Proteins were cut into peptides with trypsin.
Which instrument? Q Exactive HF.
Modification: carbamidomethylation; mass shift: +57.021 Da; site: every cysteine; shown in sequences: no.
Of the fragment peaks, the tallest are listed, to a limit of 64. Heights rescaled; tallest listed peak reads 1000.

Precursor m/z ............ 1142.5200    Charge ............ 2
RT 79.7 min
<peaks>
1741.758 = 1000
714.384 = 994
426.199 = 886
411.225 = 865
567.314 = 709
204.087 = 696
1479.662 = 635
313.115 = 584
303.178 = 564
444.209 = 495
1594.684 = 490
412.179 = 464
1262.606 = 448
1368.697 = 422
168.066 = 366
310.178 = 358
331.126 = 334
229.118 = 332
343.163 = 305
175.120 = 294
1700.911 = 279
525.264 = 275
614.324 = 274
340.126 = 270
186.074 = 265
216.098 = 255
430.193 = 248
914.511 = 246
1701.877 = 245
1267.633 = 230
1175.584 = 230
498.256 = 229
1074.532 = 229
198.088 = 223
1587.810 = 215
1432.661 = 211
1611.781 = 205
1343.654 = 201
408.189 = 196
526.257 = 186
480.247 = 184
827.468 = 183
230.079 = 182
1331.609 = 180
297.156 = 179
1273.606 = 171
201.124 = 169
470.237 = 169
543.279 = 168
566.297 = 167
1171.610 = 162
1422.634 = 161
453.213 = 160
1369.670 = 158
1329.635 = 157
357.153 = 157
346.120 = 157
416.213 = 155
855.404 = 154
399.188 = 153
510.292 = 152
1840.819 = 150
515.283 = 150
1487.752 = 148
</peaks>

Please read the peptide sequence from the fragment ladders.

Since the precursor at m/z 1142.5200 has charge 2+, its neutral mass is 2283.025 Da.

y-ion series, C-terminus onward, starting at 19.018 (water plus a proton):
y2 310.178: +291.160 = maybe K + Y; order not shown
y3 411.225: +101.047 = T
y4 510.292: +99.067 = V
y5 567.314: +57.022 = G
y6 714.384: +147.070 = F
y7 827.468: +113.084 = L/I
y8 914.511: +87.043 = S
y9 1074.532: +160.021 = C(+57.02)
y10 1175.584: +101.052 = T
y11 1262.606: +87.022 = S
y12 1422.634: +160.028 = C(+57.02)
y13 1479.662: +57.028 = G
y14 1594.684: +115.022 = D
y15 1741.758: +147.074 = F
y16 1840.819: +99.061 = V
From the final y ion to the whole peptide (MH+): 443.21 = a gap, not read here

From a start of one proton (1.007), the b ions read from the N-terminal end:
b2 229.118: +228.111 = maybe D + L/I, or E + V, or M + P; order not shown
b3 343.163: +114.045 = N
b4 444.209: +101.046 = T
b5 543.279: +99.070 = V

From these steps alone: <gap 228.111>NTVFDGCSTCSLFGVT<gap 291.160>. I and L are not distinguished.

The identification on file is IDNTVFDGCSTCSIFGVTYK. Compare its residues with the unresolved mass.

- ID: calculated 228.111, observed 228.111
- YK: calculated 291.158, observed 291.160
Peptide mass: 2283.019 Da (calculated).

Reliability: confident, 99%
Ion assignments:
- y2 +YK, 310.178
- y3 +T, 411.225
- y4 +V, 510.292
- y5 +G, 567.314
- y6 +F, 714.384
- y7 +I, 827.468
- y8 +S, 914.511
- y9 +C, 1074.532
- y10 +T, 1175.584
- y11 +S, 1262.606
- y12 +C, 1422.634
- y13 +G, 1479.662
- y14 +D, 1594.684
- y15 +F, 1741.758
- y16 +V, 1840.819
- b2 +ID, 229.118
- b3 +N, 343.163
- b4 +T, 444.209
- b5 +V, 543.279
- b4-H2O, 426.199
- b5-H2O, 525.264
- b5-NH3, 526.257
- a2, 201.124
- a4, 416.213
- a5, 515.283
- int. NT-H2O, 198.088
- int. NT, 216.098
- int. DN, 230.079
- int. DNT-H2O, 313.115
- int. DNT, 331.126
- int. DNTV, 430.193